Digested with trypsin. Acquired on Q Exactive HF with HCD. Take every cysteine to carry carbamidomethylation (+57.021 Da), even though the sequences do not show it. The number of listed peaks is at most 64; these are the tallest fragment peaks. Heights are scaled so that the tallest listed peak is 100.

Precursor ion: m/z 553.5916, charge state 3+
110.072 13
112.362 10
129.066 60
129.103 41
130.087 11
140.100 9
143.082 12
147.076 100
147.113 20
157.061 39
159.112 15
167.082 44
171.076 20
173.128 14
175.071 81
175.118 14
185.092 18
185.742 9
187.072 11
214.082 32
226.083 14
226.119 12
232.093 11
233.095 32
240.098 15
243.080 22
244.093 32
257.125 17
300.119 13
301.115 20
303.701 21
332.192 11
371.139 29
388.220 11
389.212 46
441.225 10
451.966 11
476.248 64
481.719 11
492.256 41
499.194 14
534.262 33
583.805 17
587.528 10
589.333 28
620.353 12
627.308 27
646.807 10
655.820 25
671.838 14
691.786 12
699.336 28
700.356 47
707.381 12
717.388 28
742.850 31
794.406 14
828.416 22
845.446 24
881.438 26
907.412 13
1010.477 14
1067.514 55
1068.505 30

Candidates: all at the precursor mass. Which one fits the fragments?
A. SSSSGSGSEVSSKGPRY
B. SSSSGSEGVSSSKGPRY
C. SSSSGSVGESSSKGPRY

C, which is SSSSGSVGESSSKGPRY.

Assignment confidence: 0.99
Interpreted peaks: 147.076 = a2, 175.071 = b2, 1067.514 = y10, 492.256 = y4, 157.061 = b2-H2O, 534.262 = y10++, 244.093 = b3-H2O, 214.082 = int(SSG-H2O), 742.850 = y15++, 699.336 = y14++, 627.308 = y12++, 881.438 = y8, 655.820 = y13++, 583.805 = y11++, 794.406 = y7, 1010.477 = y9, 707.381 = y6, 620.353 = y5, 232.093 = int(SSG), 646.807 = y13-H2O++, 441.225 = y8++